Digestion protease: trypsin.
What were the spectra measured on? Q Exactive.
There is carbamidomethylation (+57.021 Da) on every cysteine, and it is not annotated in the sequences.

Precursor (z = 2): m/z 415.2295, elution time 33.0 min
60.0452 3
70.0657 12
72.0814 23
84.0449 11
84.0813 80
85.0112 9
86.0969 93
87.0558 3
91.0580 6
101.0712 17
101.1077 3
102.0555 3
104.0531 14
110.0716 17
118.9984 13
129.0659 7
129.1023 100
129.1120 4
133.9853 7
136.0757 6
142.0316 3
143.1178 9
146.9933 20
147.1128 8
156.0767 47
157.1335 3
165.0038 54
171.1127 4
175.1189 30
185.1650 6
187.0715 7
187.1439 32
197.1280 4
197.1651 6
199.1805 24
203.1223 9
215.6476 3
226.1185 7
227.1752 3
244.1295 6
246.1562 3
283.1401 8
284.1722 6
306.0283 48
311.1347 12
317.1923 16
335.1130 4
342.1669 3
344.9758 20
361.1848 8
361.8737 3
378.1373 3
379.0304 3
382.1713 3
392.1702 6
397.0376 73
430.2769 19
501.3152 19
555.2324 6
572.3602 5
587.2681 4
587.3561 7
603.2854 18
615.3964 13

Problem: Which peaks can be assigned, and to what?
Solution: 84.0449 [imm E-H2O]; 86.0969 [imm L/I]; 102.0555 [a1]; 129.1120 [imm R]; 175.1189 [y1]; 187.0715 [b2]; 246.1562 [y2]; 311.1347 [b4-H2O]; 317.1923 [y3]; 382.1713 [b5-H2O]; 430.2769 [y4]; 501.3152 [y5]

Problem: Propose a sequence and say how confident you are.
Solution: EGAAAIAAR [0.99]

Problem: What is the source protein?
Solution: Probable chemotaxis transducer (PA4290, Q9HWB0), residues 360 to 368.

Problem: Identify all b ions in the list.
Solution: b2.

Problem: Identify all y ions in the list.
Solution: y1, y2, y3, y4 and y5.